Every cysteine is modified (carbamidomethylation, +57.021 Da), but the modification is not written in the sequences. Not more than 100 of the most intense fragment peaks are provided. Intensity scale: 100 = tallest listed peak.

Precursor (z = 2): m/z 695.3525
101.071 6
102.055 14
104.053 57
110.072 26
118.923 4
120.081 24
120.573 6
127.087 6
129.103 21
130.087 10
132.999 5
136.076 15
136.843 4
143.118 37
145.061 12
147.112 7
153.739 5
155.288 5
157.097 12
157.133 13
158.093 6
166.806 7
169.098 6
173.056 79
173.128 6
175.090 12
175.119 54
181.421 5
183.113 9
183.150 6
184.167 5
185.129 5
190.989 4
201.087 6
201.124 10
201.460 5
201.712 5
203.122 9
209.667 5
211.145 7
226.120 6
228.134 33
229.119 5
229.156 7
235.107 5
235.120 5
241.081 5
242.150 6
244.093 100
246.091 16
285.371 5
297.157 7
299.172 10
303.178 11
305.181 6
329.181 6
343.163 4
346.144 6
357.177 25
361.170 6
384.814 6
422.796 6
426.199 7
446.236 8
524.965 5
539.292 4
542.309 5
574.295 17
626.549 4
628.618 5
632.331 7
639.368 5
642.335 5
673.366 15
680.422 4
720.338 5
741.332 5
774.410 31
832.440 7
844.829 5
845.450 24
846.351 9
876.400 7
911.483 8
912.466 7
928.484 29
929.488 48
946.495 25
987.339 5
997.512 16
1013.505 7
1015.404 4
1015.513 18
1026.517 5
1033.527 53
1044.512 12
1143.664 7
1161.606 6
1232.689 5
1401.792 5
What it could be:
#1 (carb)-EALSTATVQAAER (near certain, 99%)
Mods: carbamylation on the N-terminus; Precursor mass error: +0.6 ppm; Share of listed intensity explained: 49%; Cleavages seen: 11 of 12; Source protein: Intermembrane lipid transfer protein VPS13C (VPS13C, Q709C8); Species: Homo sapiens; Stretches of unproven order: A11-E12
Identified fragments:
ion	m/z
b2	244.093
b1	173.056
y1	175.119
y10	1033.527
VQ internal	228.134
y7	774.410
y9-H2O	928.484
b3	357.177
y9	946.495
y8	845.450
b10	1015.513
y5	574.295
y6	673.366
E immonium	102.055
AL-CO internal	157.133
a1	145.061
VQA internal	299.172
LS internal	201.124
LS-H2O internal	183.113
y4	446.236
b4-H2O	426.199
STAT internal	361.170
LS-CO internal	173.128
a3	329.181
y1-NH3	158.093
AE internal	201.087
Q immonium	101.071
AL internal	185.129

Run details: Species sampled: Homo sapiens. The sample: clinical group: histologically normal; time: adult; material: CD4+ T cells; extract: basic reversed-phase peptide fractionation; method: basic reversed-phase fractionation, LTQ Orbitrap Velos; fraction: 23. Proteins were subjected to digestion with trypsin. Dissociation method: HCD.